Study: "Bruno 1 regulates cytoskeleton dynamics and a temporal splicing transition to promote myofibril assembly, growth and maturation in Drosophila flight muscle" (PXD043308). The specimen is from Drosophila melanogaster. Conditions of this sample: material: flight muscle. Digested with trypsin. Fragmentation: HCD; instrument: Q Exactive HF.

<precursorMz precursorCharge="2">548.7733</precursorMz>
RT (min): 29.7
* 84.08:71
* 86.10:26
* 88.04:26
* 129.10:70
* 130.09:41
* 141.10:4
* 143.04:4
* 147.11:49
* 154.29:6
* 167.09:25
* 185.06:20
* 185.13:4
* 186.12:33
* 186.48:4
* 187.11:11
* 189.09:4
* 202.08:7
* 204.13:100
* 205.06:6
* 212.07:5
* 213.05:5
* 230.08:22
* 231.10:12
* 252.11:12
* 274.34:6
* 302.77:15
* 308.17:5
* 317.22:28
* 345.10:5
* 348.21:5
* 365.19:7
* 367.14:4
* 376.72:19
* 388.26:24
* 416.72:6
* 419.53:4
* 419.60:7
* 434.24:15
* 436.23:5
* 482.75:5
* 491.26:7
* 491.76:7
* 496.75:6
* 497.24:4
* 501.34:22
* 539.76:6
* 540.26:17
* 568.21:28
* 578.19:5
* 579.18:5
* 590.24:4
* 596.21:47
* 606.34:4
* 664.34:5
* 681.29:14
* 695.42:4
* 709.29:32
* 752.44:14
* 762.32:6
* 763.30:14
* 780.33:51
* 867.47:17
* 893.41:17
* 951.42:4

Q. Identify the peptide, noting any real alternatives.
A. DNDGH[Carbamidomethyl]LALGK
Conf.: high, 90%
Close rivals: none in contention

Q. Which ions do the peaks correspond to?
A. 84.08 immonium K-NH3, 86.10 immonium L/I, 88.04 a1, 129.10 y1-H2O, 130.09 y1-NH3, 147.11 y1, 185.13 internal LA, 186.12 y2-H2O, 187.11 y2-NH3, 202.08 a2, 204.13 y2, 212.07 b2-H2O, 213.05 b2-NH3, 230.08 b2, 252.11 internal GH[Carbamidomethyl], 308.17 internal H[Carbamidomethyl]L, 317.22 y3, 345.10 b3, 348.21 y6²⁺, 365.19 internal GH[Carbamidomethyl]L, 367.14 internal DGH[Carbamidomethyl], 376.72 y7²⁺, 388.26 y4, 434.24 y8²⁺, 436.23 internal GH[Carbamidomethyl]LA, 482.75 y9-NH3²⁺, 491.26 y9²⁺, 491.76 y9²⁺ 13C, 501.34 y5, 539.76 precursor-H2O²⁺, 540.26 precursor-NH3²⁺, 568.21 a5, 578.19 b5-H2O, 579.18 b5-NH3, 596.21 b5, 681.29 a6, 695.42 y6, 709.29 b6, 752.44 y7, 762.32 b7-H2O, 763.30 b7-NH3, 780.33 b7, 867.47 y8, 893.41 b8

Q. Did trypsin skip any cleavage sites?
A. Count: 0.

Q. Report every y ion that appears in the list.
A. y1, y2, y3, y4, y5, y6, y7, y8 and y9.

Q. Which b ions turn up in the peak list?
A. b2, b3, b5, b6, b7 and b8.

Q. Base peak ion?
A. The signal at m/z 204.13 corresponds to y2, namely the last 2 residues (GK), charge 1+.